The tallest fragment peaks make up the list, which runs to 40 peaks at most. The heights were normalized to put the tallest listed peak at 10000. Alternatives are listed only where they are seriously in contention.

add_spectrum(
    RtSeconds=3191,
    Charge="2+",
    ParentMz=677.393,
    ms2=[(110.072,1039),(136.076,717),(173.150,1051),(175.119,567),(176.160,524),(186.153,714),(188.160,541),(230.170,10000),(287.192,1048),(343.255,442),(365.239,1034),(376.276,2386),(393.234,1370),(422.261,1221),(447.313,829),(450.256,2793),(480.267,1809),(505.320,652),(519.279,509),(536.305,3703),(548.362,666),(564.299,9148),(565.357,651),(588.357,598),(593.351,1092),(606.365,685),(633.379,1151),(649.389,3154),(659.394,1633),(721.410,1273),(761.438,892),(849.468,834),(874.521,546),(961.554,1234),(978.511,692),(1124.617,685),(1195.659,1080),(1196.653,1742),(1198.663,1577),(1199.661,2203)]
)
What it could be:
  [TMT6plex]-YSLQQEK[TMT6plex] | very strong, 99%
Modified residues: a TMT 6/10/11-plex tag on the N-terminus and a TMT 6/10/11-plex tag on K7 | Formula: C55[13C]8H102N12[15N]2O18 | Calculated monoisotopic mass: 1352.7706 Da | Matched intensity: 41% | Protein match: GDP-fucose protein O-fucosyltransferase 1 (O-fut1, Q9V6X7) | Protein positions: 127-133 | Species: Drosophila melanogaster | Observed mass: 1352.771 Da | Residues the ladder does not order: none
What each peak is: 136.076: immonium Y; 230.170: intact tag; 365.239: a1; 376.276: y1; 393.234: b1; 480.267: b2; 505.320: y2; 565.357: a3; 593.351: b3; 633.379: y3; 721.410: b4; 761.438: y4; 849.468: b5; 874.521: y5; 961.554: y6; 978.511: b6

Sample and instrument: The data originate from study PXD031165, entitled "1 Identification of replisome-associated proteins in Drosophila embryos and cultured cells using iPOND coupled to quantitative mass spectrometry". Organism: Drosophila melanogaster. Conditions of this sample: extract: iPOND streptavidin pull-down of EdU-labelled nascent chromatin; multiplexed conditions: EdU pulse and thymidine chase replicates. The enzyme used for digestion was trypsin. MS/MS fragmentation: HCD.